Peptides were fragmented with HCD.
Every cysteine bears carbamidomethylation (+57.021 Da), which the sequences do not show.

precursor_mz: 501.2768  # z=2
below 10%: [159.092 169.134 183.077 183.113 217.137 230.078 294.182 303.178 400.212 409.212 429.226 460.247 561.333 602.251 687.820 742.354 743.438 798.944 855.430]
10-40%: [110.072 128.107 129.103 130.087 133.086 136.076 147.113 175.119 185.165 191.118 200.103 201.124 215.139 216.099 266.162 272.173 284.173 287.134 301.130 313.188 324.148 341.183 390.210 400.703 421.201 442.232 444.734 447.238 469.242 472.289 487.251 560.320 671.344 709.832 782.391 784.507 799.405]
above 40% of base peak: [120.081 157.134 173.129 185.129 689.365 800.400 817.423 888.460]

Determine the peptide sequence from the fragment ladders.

Precursor m/z = 501.2768, charge = 2+, neutral mass = 1000.539 Da.

The y-ion series, read from the C-terminus, with a start of 19.018 (water plus a proton):
y1 147.113: +128.095 = K
y2 284.173: +137.060 = H
y3 447.238: +163.065 = Y
y4 560.320: +113.082 = L/I
y5 689.365: +129.045 = E
y6 817.423: +128.058 = Q
y7 888.460: +71.037 = A
Delta (MH+ - last y): 113.09 = L/I

b series read N-terminus first; origin at a proton (1.007):
b2 185.129: +184.122 = a gap that fits A + L/I (order open)
b3 313.188: +128.059 = Q
b4 442.232: +129.044 = E

This spectrum was matched to IAQELYHK, which has a computed mass of 1000.534 Da. The steps do not tell L from I, so the letters chosen there are not shown by the ladders.

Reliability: confident
Fragment ions: 147.113 is y1 | 284.173 is y2 | 447.238 is y3 | 560.320 is y4 | 689.365 is y5 | 817.423 is y6 | 409.212 is y6^2+ | 888.460 is y7 | 444.734 is y7^2+ | 185.129 is b2 | 313.188 is b3 | 442.232 is b4 | 129.103 is y1-H2O | 130.087 is y1-NH3 | 266.162 is y2-H2O | 429.226 is y3-H2O | 799.405 is y6-H2O | 800.400 is y6-NH3 | 400.212 is y6-H2O^2+ | 400.703 is y6-NH3^2+ | 157.134 is a2 | 200.103 is int. AQ | 301.130 is int. YH | 110.072 is immonium H | 136.076 is immonium Y